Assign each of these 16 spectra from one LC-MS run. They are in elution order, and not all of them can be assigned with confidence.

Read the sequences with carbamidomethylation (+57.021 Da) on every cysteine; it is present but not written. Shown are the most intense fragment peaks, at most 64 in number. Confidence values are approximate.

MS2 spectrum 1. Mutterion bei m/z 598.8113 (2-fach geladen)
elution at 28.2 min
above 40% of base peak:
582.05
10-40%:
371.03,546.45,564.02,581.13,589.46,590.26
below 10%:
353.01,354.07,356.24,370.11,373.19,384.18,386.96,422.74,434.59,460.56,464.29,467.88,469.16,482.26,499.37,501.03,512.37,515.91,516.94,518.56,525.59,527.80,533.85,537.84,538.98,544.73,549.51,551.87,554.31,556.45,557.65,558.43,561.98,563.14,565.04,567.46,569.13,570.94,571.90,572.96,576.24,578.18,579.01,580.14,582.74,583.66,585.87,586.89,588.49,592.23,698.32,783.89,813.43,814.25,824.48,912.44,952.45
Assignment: AAAAVDPVEPEK
Confidence: confident, 99%
Precursor mass error: -0.4 ppm
Precursor neutral mass: 1195.608 Da
Residues the ladder does not order: P7-E9, P10-K12
Peak assignments:
  373.19 y3+
  384.18 b5+
  499.37 b6+
  578.18 b7-H2O+
  589.46 p-H2O++
  698.32 y6+
  813.43 y7+
  814.25 y7+ iso1
  824.48 b9+
  912.44 y8+

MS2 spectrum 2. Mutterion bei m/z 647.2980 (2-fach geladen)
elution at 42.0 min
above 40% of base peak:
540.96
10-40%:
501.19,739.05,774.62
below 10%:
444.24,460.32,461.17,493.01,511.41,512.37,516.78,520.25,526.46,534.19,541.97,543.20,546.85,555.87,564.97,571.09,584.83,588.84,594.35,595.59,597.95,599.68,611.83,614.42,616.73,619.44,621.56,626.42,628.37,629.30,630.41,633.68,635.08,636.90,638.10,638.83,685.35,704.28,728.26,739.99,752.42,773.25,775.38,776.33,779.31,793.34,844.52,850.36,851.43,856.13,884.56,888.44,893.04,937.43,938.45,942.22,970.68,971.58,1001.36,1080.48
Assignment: EYLCNLGPDGR
Confidence: fairly confident, 90%
Precursor mass error: -0.4 ppm
Precursor neutral mass: 1292.581 Da
Residues the ladder does not order: E1-C4, P8-R11
Peak assignments:
  444.24 y4+
  501.19 y5+
  614.42 y6+
  728.26 y7+
  850.36 b7+
  851.43 b7+ iso1

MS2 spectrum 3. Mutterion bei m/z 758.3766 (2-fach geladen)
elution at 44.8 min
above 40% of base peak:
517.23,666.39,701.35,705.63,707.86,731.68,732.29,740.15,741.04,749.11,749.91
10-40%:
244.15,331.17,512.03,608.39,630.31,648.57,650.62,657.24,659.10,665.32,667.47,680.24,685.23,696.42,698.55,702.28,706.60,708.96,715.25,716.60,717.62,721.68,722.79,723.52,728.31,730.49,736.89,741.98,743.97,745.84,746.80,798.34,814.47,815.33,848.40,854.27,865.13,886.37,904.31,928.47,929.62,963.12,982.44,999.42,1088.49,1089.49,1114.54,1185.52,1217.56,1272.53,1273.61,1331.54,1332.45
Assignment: AINECNLALDASPK
Confidence: confident, 99%
Precursor mass error: -0.8 ppm
Precursor neutral mass: 1514.739 Da
Residues the ladder does not order: P13-K14
Peak assignments:
  244.15 y2+
  331.17 y3+
  517.23 y5+
  630.31 y6+
  666.39 y12++
  685.23 b6-NH3+
  701.35 y7+
  702.28 b6+
  722.79 y13++
  749.11 p-H2O++
  798.34 b7-NH3+
  814.47 y8+
  815.33 b7+
  886.37 b8+
  928.47 y9+
  929.62 y9+ iso1
  982.44 b9-NH3+
  999.42 b9+
  1088.49 y10+
  1089.49 y10+ iso1
  1114.54 b10+
  1185.52 b11+
  1217.56 y11+
  1272.53 b12+
  1273.61 b12+ iso1
  1331.54 y12+

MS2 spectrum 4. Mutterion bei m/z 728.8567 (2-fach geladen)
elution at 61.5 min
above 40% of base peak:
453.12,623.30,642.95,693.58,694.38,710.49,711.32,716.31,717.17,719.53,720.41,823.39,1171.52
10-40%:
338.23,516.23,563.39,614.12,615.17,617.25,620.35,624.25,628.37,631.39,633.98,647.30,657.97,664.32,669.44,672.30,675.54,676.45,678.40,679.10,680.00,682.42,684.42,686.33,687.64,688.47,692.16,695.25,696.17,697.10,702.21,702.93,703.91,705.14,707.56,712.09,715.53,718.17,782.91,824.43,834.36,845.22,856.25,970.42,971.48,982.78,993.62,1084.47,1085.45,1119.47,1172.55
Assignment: TALSNFEAGLDYR
Confidence: confident, 99%
Precursor mass error: -0.4 ppm
Precursor neutral mass: 1455.699 Da
Residues the ladder does not order: G9-L10, Y12-R13
Peak assignments:
  338.23 y2+
  453.12 y3+
  617.25 b6-NH3+
  623.30 y5+
  624.25 y5+ iso1
  642.95 y11++
  678.40 y12++
  694.38 y6+
  695.25 y6+ iso1
  823.39 y7+
  824.43 y7+ iso1
  834.36 b8+
  970.42 y8+
  1084.47 y9+
  1119.47 b11+
  1171.52 y10+
  1172.55 y10+ iso1

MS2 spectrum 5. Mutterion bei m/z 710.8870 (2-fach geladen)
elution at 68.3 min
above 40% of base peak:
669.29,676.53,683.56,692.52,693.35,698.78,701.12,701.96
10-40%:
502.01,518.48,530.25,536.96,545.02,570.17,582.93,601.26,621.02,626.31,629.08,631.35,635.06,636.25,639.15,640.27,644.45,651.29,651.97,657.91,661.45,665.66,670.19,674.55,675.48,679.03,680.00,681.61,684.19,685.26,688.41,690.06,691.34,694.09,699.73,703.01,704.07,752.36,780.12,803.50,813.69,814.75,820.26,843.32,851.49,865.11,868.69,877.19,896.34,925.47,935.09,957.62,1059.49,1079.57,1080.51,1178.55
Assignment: IEVDLVNYLQSK
Confidence: fairly confident, 90%
Precursor mass error: -1.1 ppm
Precursor neutral mass: 1419.759 Da
Residues the ladder does not order: I1-E2, D4-L5, N7-L9, Q10-K12
Peak assignments:
  570.17 b5+
  651.29 b6-H2O+
  669.29 b6+
  670.19 b6+ iso1
  701.96 p-H2O++
  752.36 y6+
  851.49 y7+
  1059.49 b9+
  1079.57 y9+
  1178.55 y10+

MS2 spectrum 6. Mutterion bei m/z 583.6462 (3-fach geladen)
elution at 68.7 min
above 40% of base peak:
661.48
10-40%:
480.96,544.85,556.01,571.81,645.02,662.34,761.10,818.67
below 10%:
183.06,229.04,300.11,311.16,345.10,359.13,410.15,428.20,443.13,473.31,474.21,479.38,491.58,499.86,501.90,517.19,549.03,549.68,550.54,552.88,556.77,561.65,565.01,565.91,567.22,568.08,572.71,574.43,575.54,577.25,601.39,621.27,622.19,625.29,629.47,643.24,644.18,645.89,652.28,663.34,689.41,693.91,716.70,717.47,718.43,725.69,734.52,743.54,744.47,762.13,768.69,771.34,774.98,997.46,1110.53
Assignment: EALM[Oxidation]SLKPELFEGLR
Confidence: confident, 99%
Precursor mass error: -0.6 ppm
Precursor neutral mass: 1747.917 Da
Residues the ladder does not order: E1-A2, P8-L10, G13-R15
Peak assignments:
  183.06 b2-H2O+
  345.10 y3+
  443.13 b4-H2O+
  474.21 y4+
  480.96 y8++
  544.85 y9++
  556.01 b10-H2O++
  601.39 y10++
  621.27 y5+
  622.19 y5+ iso1
  643.24 b6-H2O+
  644.18 b6-H2O+ iso1
  645.02 y11++
  661.48 b6+
  662.34 b6+ iso1
  718.43 y12++
  774.98 y13++

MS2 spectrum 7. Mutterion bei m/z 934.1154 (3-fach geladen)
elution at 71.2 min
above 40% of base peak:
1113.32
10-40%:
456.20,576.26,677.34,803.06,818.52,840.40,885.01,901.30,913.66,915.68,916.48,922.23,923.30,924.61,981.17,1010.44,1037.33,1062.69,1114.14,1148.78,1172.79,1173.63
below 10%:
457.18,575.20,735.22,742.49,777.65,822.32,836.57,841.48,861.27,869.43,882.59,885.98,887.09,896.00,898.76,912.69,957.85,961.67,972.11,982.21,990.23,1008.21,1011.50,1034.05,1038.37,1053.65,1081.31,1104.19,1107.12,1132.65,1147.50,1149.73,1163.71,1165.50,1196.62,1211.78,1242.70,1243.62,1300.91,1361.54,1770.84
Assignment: [Gln->pyro-Glu]-QIFSEFSGGTKPVNEGEGLYTGTGDVK
Confidence: confident, 99%
Precursor mass error: +0.2 ppm
Precursor neutral mass: 2799.324 Da
Residues the ladder does not order: Q1-E5, G9-T10, P12-V13, N14-E15, G16-E17, G22-K27
Peak assignments:
  576.26 y6+
  677.34 y7+
  735.22 b6+
  803.06 b15++
  818.52 y16++
  840.40 y8+
  841.48 y8+ iso1
  861.27 b8-H2O+
  882.59 y17++
  887.09 b17-H2O++
  896.00 b17++
  924.61 b18++
  961.67 y19++
  972.11 b19-H2O++
  981.17 b19++ or y20-H2O++
  990.23 y20++
  1010.44 y10+
  1011.50 y10+ iso1
  1037.33 b10+
  1038.37 b10+ iso1
  1053.65 b20-H2O++
  1062.69 b20++
  1107.12 y22++
  1113.32 b21++
  1132.65 b22-H2O++
  1147.50 b11-H2O+
  1165.50 b11+
  1196.62 y12+
  1361.54 b13+

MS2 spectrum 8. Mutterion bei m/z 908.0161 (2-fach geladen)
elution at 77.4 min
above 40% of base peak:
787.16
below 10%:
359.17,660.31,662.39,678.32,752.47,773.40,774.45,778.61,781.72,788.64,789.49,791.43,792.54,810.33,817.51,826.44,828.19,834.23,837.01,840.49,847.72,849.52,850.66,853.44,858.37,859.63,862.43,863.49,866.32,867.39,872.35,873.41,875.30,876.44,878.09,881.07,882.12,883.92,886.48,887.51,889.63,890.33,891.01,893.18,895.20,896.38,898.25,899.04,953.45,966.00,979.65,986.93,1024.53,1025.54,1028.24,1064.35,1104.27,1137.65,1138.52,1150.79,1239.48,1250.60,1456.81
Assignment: EIPPQLILPDNILPDK
Confidence: fairly confident, 90%
Precursor mass error: -0.7 ppm
Precursor neutral mass: 1814.018 Da
Residues the ladder does not order: E1-I2, P3-L6, L8-L13, P14-K16
Peak assignments:
  359.17 y3+
  660.31 b6-H2O+
  773.40 b7-H2O+
  787.16 y14++
  791.43 b7+
  792.54 b7+ iso1
  886.48 b8-H2O+
  899.04 p-H2O++
  1024.53 y9+
  1025.54 y9+ iso1
  1137.65 y10+
  1138.52 y10+ iso1
  1456.81 b13+

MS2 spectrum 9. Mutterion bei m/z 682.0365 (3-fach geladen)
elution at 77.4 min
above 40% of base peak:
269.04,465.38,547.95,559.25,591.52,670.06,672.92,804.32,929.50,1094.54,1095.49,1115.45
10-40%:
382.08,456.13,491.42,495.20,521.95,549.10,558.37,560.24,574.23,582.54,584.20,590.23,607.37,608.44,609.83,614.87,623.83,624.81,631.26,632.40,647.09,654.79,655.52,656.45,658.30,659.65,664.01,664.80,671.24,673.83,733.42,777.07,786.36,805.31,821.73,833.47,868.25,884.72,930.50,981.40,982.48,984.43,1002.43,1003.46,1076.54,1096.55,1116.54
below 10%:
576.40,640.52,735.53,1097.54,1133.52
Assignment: EFPVTEDALLPVGTTISVR
Confidence: fairly confident, 90%
Precursor mass error: -0.6 ppm
Precursor neutral mass: 2043.088 Da
Residues the ladder does not order: E1-F2, P3-T5, E6-L9, P11-V12, G13-T14, T15-R19
Peak assignments:
  465.38 y9++
  521.95 y10++
  558.37 b10++ or y5-NH3+
  574.23 b5+
  658.30 y6-H2O+
  733.42 y7+
  735.53 b14++
  786.36 y15++ or b15++
  884.72 y17++
  929.50 y9+
  930.50 y9+ iso1
  1002.43 b9+
  1115.45 b10+
  1116.54 b10+ iso1

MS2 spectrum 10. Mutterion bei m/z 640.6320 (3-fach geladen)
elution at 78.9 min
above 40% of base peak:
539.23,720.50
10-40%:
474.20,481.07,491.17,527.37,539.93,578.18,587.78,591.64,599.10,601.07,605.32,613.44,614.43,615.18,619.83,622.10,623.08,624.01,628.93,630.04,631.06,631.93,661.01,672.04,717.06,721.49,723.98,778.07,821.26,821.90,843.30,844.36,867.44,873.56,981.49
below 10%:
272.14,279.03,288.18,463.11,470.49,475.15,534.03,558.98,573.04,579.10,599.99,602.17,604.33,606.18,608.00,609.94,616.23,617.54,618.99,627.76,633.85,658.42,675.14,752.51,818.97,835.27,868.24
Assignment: DYSDPPPAPLFDMGELR
Confidence: confident, 99%
Precursor mass error: -1.5 ppm
Precursor neutral mass: 1918.874 Da
Residues the ladder does not order: D1-Y2, P7-A8
Peak assignments:
  279.03 b2+
  288.18 y2+
  463.11 b4-H2O+
  474.20 y4+
  475.15 y4+ iso1
  481.07 b4+
  491.17 y8++
  527.37 b10++
  539.23 y9++
  578.18 b5+
  601.07 b11++
  605.32 y5+
  606.18 y5+ iso1
  658.42 b12++
  672.04 y12++
  675.14 b6+
  720.50 y13++ or y6+
  723.98 b13++
  752.51 b14++
  778.07 y14++
  821.90 y15++
  843.30 b8+
  844.36 b8+ iso1
  867.44 y7+
  873.56 b16++

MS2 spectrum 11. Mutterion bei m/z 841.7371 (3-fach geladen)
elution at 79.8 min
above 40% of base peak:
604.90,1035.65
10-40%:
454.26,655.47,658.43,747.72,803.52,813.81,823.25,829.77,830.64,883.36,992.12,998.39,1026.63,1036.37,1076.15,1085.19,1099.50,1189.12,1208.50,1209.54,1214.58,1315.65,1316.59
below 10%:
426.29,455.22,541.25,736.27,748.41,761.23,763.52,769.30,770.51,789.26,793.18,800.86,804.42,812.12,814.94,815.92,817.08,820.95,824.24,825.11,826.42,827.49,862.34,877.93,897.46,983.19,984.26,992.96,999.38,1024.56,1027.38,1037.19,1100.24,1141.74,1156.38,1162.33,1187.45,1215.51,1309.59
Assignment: AGILVSPMQSTETPLDFDDMEVK
Confidence: confident, 99%
Precursor mass error: -1.0 ppm
Precursor neutral mass: 2522.189 Da
Residues the ladder does not order: A1-I3, P7-M8, T11-E12, P14-L15, D18-K23
Peak assignments:
  426.29 a5+
  454.26 b5+
  455.22 b5+ iso1
  541.25 b6+
  604.90 y10++
  655.47 y11++
  658.43 b13++
  736.27 y6+
  763.52 b15++
  769.30 b8+
  770.51 y13++
  813.81 y14++
  820.95 b16++
  877.93 y15++
  883.36 y7+
  897.46 b9+
  992.12 y17++
  998.39 y8+
  999.38 y8+ iso1
  1026.63 y18-H2O++
  1035.65 y18++
  1076.15 y19-H2O++
  1085.19 y19++
  1141.74 y20++
  1189.12 b22++ or y21-H2O++
  1208.50 y10+
  1209.54 y10+ iso1
  1214.58 b12+
  1215.51 b12+ iso1
  1309.59 y11+
  1315.65 b13+
  1316.59 b13+ iso1

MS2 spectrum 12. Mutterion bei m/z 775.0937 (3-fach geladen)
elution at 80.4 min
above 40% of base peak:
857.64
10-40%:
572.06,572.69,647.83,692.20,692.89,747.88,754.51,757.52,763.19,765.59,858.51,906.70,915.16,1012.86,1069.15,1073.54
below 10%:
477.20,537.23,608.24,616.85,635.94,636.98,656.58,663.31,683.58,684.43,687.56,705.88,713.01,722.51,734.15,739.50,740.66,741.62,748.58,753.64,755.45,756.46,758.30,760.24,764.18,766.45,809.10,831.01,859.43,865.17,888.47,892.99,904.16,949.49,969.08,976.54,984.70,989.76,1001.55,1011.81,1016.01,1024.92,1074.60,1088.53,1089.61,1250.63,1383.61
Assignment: GIGNGLPLGAVVTTPEIASVMAQK
Confidence: fairly confident, 90%
Precursor mass error: -1.1 ppm
Precursor neutral mass: 2322.259 Da
Residues the ladder does not order: G1-L6, G9-V11, V12-T14, E16-I17, S19-V20, M21-K24
Peak assignments:
  477.20 y4+
  537.23 y10++
  616.85 b14-H2O++
  663.31 y6+
  722.51 b8+
  734.15 y7+
  831.01 b18++
  857.64 y17++
  906.70 y18++
  915.16 b20-H2O++
  949.49 b11+
  976.54 y9+
  1073.54 y10+
  1074.60 y10+ iso1
  1250.63 b14+

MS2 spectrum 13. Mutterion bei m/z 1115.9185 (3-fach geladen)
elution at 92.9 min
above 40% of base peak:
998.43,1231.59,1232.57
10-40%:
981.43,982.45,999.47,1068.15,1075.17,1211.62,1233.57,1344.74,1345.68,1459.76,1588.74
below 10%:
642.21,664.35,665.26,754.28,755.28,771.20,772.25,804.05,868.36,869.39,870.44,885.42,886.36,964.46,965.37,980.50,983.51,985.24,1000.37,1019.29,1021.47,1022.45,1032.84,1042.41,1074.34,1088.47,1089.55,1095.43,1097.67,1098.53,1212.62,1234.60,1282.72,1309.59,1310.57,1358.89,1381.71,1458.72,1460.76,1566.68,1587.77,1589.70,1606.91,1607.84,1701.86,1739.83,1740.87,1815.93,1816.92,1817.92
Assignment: RYEFPLQFDIPVAYPQVAPEIELPTLDGK
Confidence: fairly confident, 90%
Precursor mass error: +0.1 ppm
Precursor neutral mass: 3344.734 Da
Residues the ladder does not order: R1-I10, P11-A13, P15-Q16, P19-L23, P24-K29
Peak assignments:
  804.05 y15++
  870.44 b14++
  885.42 y16++
  1019.29 y19++
  1032.84 b17++
  1068.15 b18++
  1097.67 y10-NH3+
  1098.53 y10-NH3+ iso1
  1211.62 y11+
  1212.62 y11+ iso1
  1282.72 y12+
  1309.59 b10+
  1310.57 b10+ iso1
  1358.89 b23++
  1381.71 y13+
  1588.74 y15-H2O+
  1589.70 y15-H2O+ iso1
  1606.91 y15+
  1607.84 y15+ iso1
  1739.83 b14+
  1740.87 b14+ iso1

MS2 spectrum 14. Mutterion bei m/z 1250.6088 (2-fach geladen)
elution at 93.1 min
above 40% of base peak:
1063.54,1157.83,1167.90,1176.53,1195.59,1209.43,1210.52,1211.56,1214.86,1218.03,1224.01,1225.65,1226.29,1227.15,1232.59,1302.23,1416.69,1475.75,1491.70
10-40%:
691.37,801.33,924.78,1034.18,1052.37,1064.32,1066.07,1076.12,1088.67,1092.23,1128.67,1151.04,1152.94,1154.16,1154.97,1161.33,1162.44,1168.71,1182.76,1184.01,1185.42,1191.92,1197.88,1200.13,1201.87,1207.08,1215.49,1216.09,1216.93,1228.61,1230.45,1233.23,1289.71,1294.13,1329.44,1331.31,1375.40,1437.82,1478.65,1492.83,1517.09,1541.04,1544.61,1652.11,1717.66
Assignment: FSSCLEATLSDLLGDEASSSLVAK
Confidence: tentative, 60%
Precursor neutral mass: 2499.203 Da
Peak assignments:
  691.37 y7+
  1063.54 y11+
  1176.53 y12+
  1211.56 b11+
  1289.71 y13+
  1437.82 b13+
  1491.70 y15+
  1492.83 y15+ iso1

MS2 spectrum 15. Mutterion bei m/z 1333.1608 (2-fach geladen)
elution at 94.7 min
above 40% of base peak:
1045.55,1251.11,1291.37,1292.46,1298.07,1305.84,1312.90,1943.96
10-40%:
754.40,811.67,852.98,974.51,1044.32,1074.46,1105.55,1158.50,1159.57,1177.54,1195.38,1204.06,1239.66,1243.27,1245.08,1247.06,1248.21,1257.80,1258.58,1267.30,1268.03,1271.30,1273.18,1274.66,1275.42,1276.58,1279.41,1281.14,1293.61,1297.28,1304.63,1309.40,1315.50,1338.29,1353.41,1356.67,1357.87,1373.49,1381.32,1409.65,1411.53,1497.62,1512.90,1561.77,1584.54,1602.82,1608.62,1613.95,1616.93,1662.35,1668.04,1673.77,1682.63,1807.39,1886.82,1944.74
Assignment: SQDYDIGDGTTGVVVLAGSLLEQAEK
Confidence: fairly confident, 90%
Precursor mass error: -2.2 ppm
Precursor neutral mass: 2664.307 Da
Residues the ladder does not order: S1-I6, D8-T10, G12-V13, G18-K26
Peak assignments:
  974.51 y9+
  1045.55 y10+
  1158.50 y11+
  1239.66 y12-H2O+
  1257.80 y12+
  1309.40 b13+
  1356.67 y13+
  1512.90 y15+
  1602.82 b16-H2O+
  1613.95 y16+
  1673.77 b17-H2O+
  1886.82 y19+
  1943.96 y20+

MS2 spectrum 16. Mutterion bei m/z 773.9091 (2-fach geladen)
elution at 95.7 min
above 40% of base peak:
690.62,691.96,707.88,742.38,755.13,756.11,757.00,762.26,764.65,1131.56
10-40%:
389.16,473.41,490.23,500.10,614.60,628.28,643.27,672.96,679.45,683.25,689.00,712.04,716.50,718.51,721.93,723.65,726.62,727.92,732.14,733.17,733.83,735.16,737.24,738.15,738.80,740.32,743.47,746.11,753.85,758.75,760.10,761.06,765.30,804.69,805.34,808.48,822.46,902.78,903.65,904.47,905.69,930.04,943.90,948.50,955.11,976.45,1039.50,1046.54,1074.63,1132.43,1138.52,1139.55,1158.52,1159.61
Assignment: [Acetyl]-M[Oxidation]ILGGLVDSLTGANK
Confidence: confident, 99%
Precursor mass error: -2.3 ppm
Precursor neutral mass: 1545.804 Da
Residues the ladder does not order: G5-L6, D8-L10, G12-K15
Peak assignments:
  389.16 y4+
  490.23 y5+
  643.27 b6+
  679.45 y14++
  742.38 b7+
  743.47 b7+ iso1
  764.65 p-H2O++
  805.34 y8+
  904.47 y9+
  1039.50 b10-H2O+
  1074.63 y11+
  1131.56 y12+
  1132.43 y12+ iso1
  1158.52 b11+
  1159.61 b11+ iso1

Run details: The proteins underwent trypsin digestion. The method of fragmentation was CID. MS2 resolution: low (0.5 m/z tolerance).